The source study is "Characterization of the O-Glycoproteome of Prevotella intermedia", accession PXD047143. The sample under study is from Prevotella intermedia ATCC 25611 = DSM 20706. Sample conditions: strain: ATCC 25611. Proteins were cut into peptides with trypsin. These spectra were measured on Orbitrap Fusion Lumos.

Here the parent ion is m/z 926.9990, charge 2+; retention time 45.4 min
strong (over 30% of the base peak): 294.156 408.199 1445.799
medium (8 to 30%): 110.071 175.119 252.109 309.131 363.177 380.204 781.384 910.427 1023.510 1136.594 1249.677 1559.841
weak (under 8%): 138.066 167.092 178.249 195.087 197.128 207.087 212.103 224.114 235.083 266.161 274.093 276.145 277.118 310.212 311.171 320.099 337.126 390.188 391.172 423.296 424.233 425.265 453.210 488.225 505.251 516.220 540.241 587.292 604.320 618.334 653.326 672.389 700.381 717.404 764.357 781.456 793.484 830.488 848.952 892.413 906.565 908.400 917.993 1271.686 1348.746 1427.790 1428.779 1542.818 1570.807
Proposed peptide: VGHNPVLLLEQLSYDR, probability 99%
Modified residues: none
Calculated monoisotopic mass: 1851.9843 Da
Explained intensity: 91%
Matched peaks:
| m/z | ion |
|---|---|
| 110.071 | imm(H) |
| 167.092 | internal GH-CO |
| 175.119 | y1 |
| 195.087 | internal GH |
| 197.128 | internal PV |
| 212.103 | internal NP |
| 224.114 | internal HN-CO |
| 252.109 | internal HN |
| 266.161 | a3 |
| 276.145 | b3-H2O |
| 294.156 | b3 |
| 309.131 | internal GHN |
| 310.212 | internal PVL |
| 311.171 | internal NPV |
| 380.204 | a4 |
| 390.188 | b4-H2O |
| 391.172 | b4-NH3 |
| 408.199 | b4 |
| 423.296 | internal PVLL |
| 453.210 | y3 |
| 488.225 | b5-NH3 |
| 505.251 | b5 |
| 540.241 | y4 |
| 587.292 | b6-NH3 |
| 604.320 | b6 |
| 653.326 | y5 |
| 700.381 | b7-NH3 |
| 717.404 | b7 |
| 764.357 | y6-NH3 |
| 781.384 | y6 |
| 830.488 | b8 |
| 848.952 | y14++ |
| 892.413 | y7-H2O |
| 910.427 | y7 |
| 917.993 | prec-H2O++ |
| 1023.510 | y8 |
| 1136.594 | y9 |
| 1249.677 | y10 |
| 1348.746 | y11 |
| 1427.790 | y12-H2O |
| 1428.779 | y12-NH3 |
| 1445.799 | y12 |
| 1542.818 | y13-NH3 |
| 1559.841 | y13 |